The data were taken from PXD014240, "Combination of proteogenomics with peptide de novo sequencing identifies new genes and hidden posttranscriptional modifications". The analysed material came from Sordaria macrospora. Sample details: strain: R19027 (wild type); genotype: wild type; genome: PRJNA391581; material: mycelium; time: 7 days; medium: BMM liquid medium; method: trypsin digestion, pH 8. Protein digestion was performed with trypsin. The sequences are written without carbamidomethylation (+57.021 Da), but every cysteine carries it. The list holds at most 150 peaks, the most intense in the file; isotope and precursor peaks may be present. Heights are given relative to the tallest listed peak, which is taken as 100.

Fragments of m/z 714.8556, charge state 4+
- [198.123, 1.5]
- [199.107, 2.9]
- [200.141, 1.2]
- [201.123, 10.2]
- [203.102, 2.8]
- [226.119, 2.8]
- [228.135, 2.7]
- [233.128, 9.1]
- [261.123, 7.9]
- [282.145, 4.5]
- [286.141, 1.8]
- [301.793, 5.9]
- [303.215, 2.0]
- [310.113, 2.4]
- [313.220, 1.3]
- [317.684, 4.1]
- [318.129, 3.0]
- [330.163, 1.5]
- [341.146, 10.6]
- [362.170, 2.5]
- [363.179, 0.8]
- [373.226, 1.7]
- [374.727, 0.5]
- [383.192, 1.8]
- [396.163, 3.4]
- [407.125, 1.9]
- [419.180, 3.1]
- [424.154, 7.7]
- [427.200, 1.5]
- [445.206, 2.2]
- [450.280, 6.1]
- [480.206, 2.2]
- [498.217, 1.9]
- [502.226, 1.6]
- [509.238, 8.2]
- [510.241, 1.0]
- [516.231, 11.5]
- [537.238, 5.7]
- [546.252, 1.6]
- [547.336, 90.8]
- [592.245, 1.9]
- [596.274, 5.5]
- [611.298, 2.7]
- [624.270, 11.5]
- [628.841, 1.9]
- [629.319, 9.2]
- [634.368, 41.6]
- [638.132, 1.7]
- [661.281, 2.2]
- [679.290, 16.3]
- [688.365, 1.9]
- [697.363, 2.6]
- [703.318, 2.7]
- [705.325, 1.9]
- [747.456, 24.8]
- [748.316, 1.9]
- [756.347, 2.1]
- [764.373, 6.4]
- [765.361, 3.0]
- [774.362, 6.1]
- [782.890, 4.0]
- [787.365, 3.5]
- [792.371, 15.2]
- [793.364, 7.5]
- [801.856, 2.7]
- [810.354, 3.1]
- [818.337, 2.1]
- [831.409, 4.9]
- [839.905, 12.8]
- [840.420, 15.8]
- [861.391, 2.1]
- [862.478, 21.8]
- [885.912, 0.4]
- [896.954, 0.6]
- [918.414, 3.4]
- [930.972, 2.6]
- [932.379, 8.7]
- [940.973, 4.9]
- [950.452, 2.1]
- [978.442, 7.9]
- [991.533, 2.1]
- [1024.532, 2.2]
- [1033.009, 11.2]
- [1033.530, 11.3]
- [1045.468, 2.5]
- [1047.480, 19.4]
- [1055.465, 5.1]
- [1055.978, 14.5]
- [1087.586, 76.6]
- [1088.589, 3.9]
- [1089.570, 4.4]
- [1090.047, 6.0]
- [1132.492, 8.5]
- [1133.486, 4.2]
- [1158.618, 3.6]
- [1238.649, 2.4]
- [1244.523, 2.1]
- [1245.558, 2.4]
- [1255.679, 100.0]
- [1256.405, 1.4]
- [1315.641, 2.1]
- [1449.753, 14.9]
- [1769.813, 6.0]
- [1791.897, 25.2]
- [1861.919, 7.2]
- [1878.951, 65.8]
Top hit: YPTTTDLWSLNDGHPAPQDLSPFKR
Probability: 99%
Mass error: +1.9 ppm
Bond coverage: 18 of 24
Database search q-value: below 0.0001
Source protein: Heterokaryon incompatibility domain-containing protein (SMACR_08522, A0A8S8ZHQ2)
Residues: 59-83
Organism: Sordaria macrospora
Observed mass: 2855.393 Da
Order not shown by the fragments: Y1-P2, T4-D6, G13-H14, P17-Q18, K24-R25
Explained peaks:
303.215,y2
450.280,y3
547.336,y4
634.368,y5
317.684,y5++
747.456,y6
862.478,y7
1087.586,y9
1158.618,y10
1255.679,y11
1449.753,y13
782.890,y14++
839.905,y15++
1791.897,y16
1878.951,y17
1033.009,y18++
1089.570,y19++
261.123,b2
362.170,b3
679.290,b6
792.371,b7
978.442,b8
1769.813,b16
1055.465,b19++
1238.649,y11-NH3
688.365,y12-NH3++
831.409,y15-NH3++
1861.919,y17-NH3
930.972,y17-H2O++
445.206,b4-H2O
546.252,b5-H2O
661.281,b6-H2O
774.362,b7-H2O
1047.480,b9-H2O
233.128,a2
950.452,a8
198.123,int PQ-CO
199.107,int PT
200.141,int LN-CO
201.123,int SL
203.102,int TT
226.119,int PQ
228.135,int LN
310.113,int DGH
318.129,int TTD
330.163,int TDL
341.146,int PQD
363.179,int GHPA
424.154,int NDGH
502.226,int DLWS
516.231,int PTTTD
1088.589,y9 13C